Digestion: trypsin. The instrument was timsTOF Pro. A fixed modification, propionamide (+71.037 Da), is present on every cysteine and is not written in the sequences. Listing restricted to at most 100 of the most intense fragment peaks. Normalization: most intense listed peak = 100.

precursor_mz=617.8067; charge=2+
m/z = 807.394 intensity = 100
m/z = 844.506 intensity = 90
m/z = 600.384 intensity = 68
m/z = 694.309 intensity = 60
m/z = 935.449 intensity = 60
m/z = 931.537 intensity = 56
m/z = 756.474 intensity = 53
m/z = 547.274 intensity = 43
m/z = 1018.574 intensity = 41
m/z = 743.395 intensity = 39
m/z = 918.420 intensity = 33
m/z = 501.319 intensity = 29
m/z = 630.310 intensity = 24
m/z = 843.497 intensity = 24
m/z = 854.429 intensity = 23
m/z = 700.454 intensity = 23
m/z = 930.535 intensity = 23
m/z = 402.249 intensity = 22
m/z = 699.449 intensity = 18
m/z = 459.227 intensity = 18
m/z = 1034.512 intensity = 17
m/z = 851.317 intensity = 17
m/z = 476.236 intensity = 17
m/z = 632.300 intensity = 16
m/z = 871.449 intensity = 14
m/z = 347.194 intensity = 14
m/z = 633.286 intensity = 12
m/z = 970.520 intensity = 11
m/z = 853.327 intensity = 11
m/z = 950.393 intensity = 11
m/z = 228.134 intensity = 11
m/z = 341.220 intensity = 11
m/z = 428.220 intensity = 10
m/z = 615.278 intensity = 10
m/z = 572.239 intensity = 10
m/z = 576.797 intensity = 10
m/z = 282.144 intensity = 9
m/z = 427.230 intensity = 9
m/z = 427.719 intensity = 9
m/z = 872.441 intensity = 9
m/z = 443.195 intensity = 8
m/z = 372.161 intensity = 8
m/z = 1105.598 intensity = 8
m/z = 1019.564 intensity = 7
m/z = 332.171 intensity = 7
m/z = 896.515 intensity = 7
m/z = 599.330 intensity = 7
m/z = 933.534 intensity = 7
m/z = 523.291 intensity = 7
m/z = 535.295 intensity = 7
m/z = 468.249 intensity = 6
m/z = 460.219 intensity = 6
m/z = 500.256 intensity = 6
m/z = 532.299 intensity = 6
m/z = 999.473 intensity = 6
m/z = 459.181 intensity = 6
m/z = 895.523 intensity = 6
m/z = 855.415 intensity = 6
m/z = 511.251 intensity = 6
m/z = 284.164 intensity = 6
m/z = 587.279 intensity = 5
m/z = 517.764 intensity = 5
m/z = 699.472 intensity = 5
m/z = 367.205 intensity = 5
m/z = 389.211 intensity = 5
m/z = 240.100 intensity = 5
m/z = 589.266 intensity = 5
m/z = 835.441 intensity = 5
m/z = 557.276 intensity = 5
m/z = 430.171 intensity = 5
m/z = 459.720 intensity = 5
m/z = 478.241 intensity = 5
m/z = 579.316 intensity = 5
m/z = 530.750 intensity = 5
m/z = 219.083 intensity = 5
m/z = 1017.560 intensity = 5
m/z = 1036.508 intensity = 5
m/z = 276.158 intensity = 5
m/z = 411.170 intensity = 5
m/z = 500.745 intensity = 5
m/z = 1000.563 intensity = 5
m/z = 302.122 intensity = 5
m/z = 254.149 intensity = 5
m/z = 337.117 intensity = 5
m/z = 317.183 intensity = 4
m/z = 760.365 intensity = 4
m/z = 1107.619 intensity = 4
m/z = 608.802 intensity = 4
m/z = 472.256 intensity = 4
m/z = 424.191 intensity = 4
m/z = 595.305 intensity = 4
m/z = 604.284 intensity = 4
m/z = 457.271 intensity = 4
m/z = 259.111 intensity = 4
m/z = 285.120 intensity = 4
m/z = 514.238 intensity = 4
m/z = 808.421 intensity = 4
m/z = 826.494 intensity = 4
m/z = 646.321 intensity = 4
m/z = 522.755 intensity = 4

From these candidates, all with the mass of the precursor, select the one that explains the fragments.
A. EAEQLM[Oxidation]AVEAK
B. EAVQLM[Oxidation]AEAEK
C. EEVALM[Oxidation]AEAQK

B, that is, EAVQLM[Oxidation]AEAEK.

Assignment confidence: 99%
Annotated peaks: 807.394 y7+; 694.309 y6+; 935.449 y8+; 547.274 y5+; 743.395 y7-CH4SO+; 918.420 y8-NH3+; 630.310 y6-CH4SO+; 459.227 y8-H2O++; 1034.512 y9+; 476.236 y4+; 871.449 y8-CH4SO+; 347.194 y3+; 970.520 y9-CH4SO+; 341.220 internal VQL; 282.144 b3-H2O+; 523.291 b5-H2O+; 517.764 y9++; 459.720 y8-NH3++; 276.158 y2+; 608.802 parent-H2O++
Likely co-fragmented peptide: GASSSSGVVVQVR, 2+, precursor 616.84. Ions: 402.249 y3+; 501.319 y4+; 600.384 y5+; 633.286 b8+; 699.449 y6+; 756.474 y7+; 930.535 y9+